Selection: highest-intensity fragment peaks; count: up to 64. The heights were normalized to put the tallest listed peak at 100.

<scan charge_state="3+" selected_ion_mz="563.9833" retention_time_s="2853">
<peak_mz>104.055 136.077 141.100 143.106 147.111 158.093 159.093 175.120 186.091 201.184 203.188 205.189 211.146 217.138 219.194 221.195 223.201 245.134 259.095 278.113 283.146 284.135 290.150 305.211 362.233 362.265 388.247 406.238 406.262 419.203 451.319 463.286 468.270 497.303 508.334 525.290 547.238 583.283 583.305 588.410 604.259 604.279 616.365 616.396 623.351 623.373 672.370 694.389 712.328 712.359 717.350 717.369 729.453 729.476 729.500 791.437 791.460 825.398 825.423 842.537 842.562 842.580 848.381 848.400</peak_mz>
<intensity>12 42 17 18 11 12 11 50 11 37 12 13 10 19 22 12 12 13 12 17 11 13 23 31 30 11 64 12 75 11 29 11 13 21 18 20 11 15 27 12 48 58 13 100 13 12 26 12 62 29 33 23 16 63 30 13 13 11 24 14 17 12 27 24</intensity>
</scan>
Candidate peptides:
1. [iTRAQ8plex]-TPLLLMLGQEDR, 99%
Mods: an iTRAQ 8-plex tag on the N-terminus | Molecular formula: C67[13C]7H128N19[15N]O22S | Cleavages seen: 9 of 11 | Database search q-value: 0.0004 | Protein match: Acylamino-acid-releasing enzyme (RNF123, A0ABI7ZM50) | Residues: 690-701 | Precursor neutral mass: 1688.928 Da | Order taken from the database: P2-L3, Q9-E10
Marked peaks: imm. M (104.055), y1-NH3+ (158.093), y1+ (175.120), y2+ (290.150), tag ion (305.211), b1+ (406.262), y4+ (547.238), a3+ (588.410), y5+ (604.259), b3+ (616.396), y6+ (717.350), b4+ (729.476), b5+ (842.562), y7+ (848.400)

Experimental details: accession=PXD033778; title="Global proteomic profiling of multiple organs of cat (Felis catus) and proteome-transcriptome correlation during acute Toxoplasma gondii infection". The sample material stems from Felis catus. Conditions of this sample: time: 7 days post-infection. The proteins were cleaved with trypsin. Acquisition was done on TripleTOF 5600.